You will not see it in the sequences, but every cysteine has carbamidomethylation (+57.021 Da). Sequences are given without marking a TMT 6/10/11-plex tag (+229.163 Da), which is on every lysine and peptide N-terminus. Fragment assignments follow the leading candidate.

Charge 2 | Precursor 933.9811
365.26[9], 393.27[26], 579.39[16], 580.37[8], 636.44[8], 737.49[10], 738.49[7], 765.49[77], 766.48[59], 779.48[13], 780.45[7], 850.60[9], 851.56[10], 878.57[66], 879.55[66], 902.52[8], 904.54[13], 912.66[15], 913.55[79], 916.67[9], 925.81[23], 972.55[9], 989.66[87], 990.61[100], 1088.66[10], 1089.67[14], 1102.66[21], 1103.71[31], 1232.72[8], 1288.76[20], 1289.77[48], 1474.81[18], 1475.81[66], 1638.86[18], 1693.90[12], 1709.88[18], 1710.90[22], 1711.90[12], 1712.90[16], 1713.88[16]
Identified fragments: 779.48 is y7, 989.66 is y9 +PI, 1102.66 is y10 +I, 1288.76 is y12 +GE, 1474.81 is y13 +W, 393.27 is b1 +Y, 579.39 is b2 +W, 636.44 is b3 +G, 765.49 is b4 +E, 878.57 is b5 +I, 1088.66 is b7 +PI, 972.55 is y9-NH3, 365.26 is a1, 737.49 is a4, 850.60 is a5, 580.37 is b2 iso1, 780.45 is y7 iso1
Putative peptide: YWGEIPISSSQTNR (confidence 90%)
Modifications: only the fixed ones; Elemental formula: C80[13C]4H128N21[15N]O26; Calculated monoisotopic mass: 1865.9475 Da; Share of listed intensity explained: 38%; Organism: Homo sapiens; Measured neutral mass: 1865.948 Da; Stretches of unproven order: P6-I7, S8-R14

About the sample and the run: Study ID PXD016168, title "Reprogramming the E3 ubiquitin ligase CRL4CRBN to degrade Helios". Organism: Homo sapiens. Recorded for this sample: run type: fraction series; strain: Jurkat; material: cells; health: T-cell acute lymphoblastic leukemia cell line; time: 4 hours; tmt channels: vehicle (DMSO) x3, ALV1 1 µM, ALV2 1 µM; fraction: 21. Digestion was done with trypsin. The instrument in this experiment was Orbitrap Fusion Lumos; ions were fragmented by CID. Low-resolution MS/MS; allow 0.5 m/z on fragment masses.